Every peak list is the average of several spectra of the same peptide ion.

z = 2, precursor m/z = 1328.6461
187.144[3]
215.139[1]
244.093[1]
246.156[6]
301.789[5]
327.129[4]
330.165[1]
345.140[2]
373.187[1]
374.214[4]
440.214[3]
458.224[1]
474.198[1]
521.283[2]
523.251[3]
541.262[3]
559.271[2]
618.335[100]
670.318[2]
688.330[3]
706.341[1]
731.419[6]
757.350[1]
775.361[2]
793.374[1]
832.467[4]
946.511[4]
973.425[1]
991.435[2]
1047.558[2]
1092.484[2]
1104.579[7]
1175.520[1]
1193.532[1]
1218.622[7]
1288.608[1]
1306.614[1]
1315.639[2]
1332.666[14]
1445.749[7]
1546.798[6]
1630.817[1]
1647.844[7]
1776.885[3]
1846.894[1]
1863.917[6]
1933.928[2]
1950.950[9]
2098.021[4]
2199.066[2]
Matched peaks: 187.144 -> a2; 215.139 -> b2; 244.093 -> internal-DGA; 246.156 -> y2; 330.165 -> b3; 345.140 -> internal-DGAT; 373.187 -> internal-PFQ; 374.214 -> y3; 440.214 -> b5-18; 458.224 -> b5; 521.283 -> y4; 541.262 -> b6-18; 559.271 -> b6; 618.335 -> y5; 688.330 -> b7-18; 706.341 -> b7; 731.419 -> y6; 775.361 -> b8-18; 793.374 -> b8; 832.467 -> y7; 946.511 -> y8; 991.435 -> b10-18; 1047.558 -> y9; 1092.484 -> b11-18; 1104.579 -> y10; 1193.532 -> b12-18; 1218.622 -> y11; 1306.614 -> b13-18; 1315.639 -> y12-17; 1332.666 -> y12; 1445.749 -> y13; 1546.798 -> y14; 1630.817 -> y15-17; 1647.844 -> y15; 1776.885 -> y16; 1846.894 -> y17-17; 1863.917 -> y17; 1933.928 -> y18-17; 1950.950 -> y18; 2098.021 -> y19; 2199.066 -> y20
Best hit: TLDGATFSSETTLNNGTNTIPFQAR
Estimated confidence: secure, 99%
Molecular formula: C113H178N32O42 | Calculated mass: 2655.2776 Da | Intensity explained: 92% | Source protein: Type-1 fimbrial protein, A chain (fimA, P04128) | Residues: 135-159 | Taxon: Escherichia coli | Order not shown by the fragments: T1-L2, G4-A5, A24-R25

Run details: Organism: Escherichia coli. Fragmentation was done with HCD.